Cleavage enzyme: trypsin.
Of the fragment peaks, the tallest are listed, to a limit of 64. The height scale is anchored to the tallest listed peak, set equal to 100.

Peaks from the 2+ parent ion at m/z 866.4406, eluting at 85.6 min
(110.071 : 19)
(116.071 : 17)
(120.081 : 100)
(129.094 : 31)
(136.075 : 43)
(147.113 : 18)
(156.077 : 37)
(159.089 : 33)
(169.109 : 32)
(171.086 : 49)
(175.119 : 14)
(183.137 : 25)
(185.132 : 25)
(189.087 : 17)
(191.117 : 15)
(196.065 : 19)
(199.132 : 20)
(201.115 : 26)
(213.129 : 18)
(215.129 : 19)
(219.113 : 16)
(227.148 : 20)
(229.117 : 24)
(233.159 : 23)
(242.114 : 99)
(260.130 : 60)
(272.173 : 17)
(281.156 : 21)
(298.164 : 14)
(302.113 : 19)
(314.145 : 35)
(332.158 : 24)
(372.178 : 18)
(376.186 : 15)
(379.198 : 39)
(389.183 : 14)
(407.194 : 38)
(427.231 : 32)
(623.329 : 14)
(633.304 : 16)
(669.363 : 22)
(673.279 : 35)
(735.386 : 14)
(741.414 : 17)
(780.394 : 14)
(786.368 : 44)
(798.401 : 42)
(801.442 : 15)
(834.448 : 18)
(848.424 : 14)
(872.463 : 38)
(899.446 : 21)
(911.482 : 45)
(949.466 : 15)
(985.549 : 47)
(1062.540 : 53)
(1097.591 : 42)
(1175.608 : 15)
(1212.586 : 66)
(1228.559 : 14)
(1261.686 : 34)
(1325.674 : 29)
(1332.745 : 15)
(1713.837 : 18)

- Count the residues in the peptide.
  Peptide length = 15 residues.

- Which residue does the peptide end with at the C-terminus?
  Histidine, H.

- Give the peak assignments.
  156.08 y1 +H
314.15 y3 +AS
427.23 y4 +I
669.36 y6 +EI
798.40 y7 +E
911.48 y8 +I
1212.59 y10 +DW
1325.67 y11 +I
189.09 b2 +TS
407.19 b4 +AF
780.39 y7-H2O
242.11 b3-H2O
389.18 b4-H2O
379.20 a4
372.18 int. IEE
376.19 int. FID
110.07 imm. H
120.08 imm. F
159.09 imm. W

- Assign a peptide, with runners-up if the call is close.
  TSAFIDWIEEIIASH (0.90)